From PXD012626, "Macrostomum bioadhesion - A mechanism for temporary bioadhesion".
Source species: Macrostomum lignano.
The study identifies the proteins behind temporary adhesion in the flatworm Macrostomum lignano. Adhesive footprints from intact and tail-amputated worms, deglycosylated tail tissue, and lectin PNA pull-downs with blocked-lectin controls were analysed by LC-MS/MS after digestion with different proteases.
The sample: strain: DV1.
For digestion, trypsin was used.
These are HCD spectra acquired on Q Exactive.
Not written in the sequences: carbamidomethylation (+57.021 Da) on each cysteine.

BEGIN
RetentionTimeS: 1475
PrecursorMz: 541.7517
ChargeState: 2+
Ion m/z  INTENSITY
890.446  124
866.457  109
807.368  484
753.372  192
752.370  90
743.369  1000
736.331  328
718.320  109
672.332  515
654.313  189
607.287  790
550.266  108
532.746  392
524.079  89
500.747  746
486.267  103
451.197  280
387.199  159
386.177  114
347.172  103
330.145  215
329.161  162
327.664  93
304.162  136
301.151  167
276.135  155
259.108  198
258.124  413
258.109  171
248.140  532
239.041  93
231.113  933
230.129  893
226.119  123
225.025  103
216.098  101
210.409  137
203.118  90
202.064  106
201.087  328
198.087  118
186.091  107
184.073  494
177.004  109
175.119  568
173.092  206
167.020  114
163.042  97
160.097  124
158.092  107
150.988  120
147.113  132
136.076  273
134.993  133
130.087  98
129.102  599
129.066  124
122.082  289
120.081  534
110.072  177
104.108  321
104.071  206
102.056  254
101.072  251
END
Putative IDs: {"QFAEGVM(ox)ER": 0.99}
Theoretical neutral mass: 1081.4862 Da
Error: +2.4 ppm
Bond coverage: 7 of 8
Order not shown by the fragments: Q1-F2
Explained peaks:
101.07	a1
102.06	imm(E)
120.08	imm(F)
158.09	y1-NH3
175.12	y1
248.14	a2
258.11	internal AEG
258.12	b2-H2O
259.11	b2-NH3
276.14	b2
304.16	y2
329.16	b3-H2O
330.15	b3-NH3
347.17	b3
387.20	y3-CH4SO
451.20	y3
486.27	y4-CH4SO
532.75	prec-H2O++
550.27	y4
607.29	y5
672.33	y6-CH4SO
718.32	y6-H2O
736.33	y6
743.37	y7-CH4SO
807.37	y7